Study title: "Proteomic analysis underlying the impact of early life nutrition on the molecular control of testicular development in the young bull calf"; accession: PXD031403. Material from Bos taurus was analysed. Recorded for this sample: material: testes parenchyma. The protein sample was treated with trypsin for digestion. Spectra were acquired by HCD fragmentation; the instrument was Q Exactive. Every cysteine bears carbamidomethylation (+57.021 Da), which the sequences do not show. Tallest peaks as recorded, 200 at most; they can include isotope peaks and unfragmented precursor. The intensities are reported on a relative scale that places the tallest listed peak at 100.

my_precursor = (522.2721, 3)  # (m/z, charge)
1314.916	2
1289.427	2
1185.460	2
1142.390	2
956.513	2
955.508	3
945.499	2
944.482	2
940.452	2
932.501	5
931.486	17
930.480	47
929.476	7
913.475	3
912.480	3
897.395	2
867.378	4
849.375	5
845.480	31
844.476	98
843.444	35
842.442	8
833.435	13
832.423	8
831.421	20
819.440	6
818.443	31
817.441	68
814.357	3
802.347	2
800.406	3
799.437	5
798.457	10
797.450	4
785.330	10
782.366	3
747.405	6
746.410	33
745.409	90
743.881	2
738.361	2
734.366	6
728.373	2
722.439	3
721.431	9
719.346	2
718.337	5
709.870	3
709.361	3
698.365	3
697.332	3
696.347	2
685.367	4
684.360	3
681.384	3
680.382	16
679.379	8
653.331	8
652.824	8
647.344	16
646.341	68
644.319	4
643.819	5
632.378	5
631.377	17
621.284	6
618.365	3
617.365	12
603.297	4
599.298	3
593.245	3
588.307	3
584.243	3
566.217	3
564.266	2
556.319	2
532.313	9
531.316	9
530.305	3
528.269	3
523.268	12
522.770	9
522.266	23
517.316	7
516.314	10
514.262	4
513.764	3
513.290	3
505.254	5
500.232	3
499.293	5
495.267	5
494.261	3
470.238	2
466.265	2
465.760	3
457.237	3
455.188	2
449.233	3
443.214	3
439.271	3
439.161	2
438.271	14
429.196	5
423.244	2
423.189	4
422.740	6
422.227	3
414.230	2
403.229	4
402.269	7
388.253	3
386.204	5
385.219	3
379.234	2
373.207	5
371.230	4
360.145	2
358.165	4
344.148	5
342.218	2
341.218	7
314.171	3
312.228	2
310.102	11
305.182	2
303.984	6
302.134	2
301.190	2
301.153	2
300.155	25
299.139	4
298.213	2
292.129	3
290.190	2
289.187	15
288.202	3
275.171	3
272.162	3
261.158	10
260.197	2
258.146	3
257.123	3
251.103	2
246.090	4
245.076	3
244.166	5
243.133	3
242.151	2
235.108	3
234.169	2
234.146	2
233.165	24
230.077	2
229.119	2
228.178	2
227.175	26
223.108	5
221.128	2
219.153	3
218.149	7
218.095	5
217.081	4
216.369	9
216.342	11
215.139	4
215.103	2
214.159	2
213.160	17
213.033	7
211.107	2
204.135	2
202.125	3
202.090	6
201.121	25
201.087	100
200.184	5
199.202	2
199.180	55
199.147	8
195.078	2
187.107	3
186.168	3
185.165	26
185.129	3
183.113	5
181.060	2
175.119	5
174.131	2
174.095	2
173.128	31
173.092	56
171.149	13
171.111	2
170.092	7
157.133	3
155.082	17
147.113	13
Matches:
  FLETESHPSVPPPK 90%
Modifications: none
Elemental formula: C72H109N17O22
Calculated mass: 1563.7933 Da
Precursor mass error: +0.7 ppm
Cleavages seen: 9 of 13
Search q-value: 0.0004
Protein: Thyroid hormone receptor interactor 11 (TRIP11, A0A3Q1MQ84)
Protein's organism: Bos taurus
Neutral mass: 1563.794 Da
Residues whose order the peaks leave open: T4-E5, S6-H7, P8-V10
Peak annotations: 147.113 is y1 | 171.111 is y3++ | 233.165 is a2 | 234.169 is a2 iso1 | 244.166 is y2 | 261.158 is b2 | 341.218 is y3 | 342.218 is y3 iso1 | 438.271 is y4 | 439.271 is y4 iso1 | 564.266 is b10++ | 588.307 is y11++ | 643.819 is y12-H2O++ | 644.319 is y12-H2O++ iso1 | 652.824 is y12++ | 653.331 is y12++ iso1 | 709.361 is y13++ | 721.431 is y7 | 722.439 is y7 iso1 | 945.499 is y9